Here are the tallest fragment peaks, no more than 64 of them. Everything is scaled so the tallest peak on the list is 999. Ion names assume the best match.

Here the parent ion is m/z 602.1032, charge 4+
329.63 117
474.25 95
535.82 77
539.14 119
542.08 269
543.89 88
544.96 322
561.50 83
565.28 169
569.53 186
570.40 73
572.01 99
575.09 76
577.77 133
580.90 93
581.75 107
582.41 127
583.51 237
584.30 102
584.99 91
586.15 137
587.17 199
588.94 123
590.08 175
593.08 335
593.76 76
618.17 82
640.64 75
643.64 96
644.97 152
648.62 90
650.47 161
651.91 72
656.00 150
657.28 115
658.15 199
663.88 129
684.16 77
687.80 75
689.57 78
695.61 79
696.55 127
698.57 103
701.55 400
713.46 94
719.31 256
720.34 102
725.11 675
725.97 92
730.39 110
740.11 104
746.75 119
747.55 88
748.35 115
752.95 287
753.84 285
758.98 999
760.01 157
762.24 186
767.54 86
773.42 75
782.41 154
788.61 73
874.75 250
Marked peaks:
542.08,y_14 3+ or y_10 2+
544.96,b_14 3+
587.17,y_5
658.15,y_6
684.16,y_12 2+
701.55,y_18 3+
725.11,y_19 3+
767.54,b_13 2+
773.42,y_7
Candidates, best first:
* MTAHLIDRTRKPIVDALKQAK, probability 99%
Chemical formula: C105H185N33O29S; Monoisotopic mass: 2404.3737 Da; Precursor mass error: +4.2 ppm; Explained intensity: 22%; Backbone bonds with an ion: 7 of 20; Source protein: Chaperone protein DnaK (dnaK, Q4AAR4); Species: Mesomycoplasma hyopneumoniae; Measured neutral mass: 2404.384 Da

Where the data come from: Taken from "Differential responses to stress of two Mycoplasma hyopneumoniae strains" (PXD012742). Species in the dataset: Mesomycoplasma hyopneumoniae J and Mesomycoplasma hyopneumoniae 7448. Conditions of this sample: strain: 7448; treatment: control (no stress). The protease here was trypsin. Instrument: LTQ Orbitrap Elite (fragmentation by CID). MS2 resolution: low (0.5 m/z tolerance).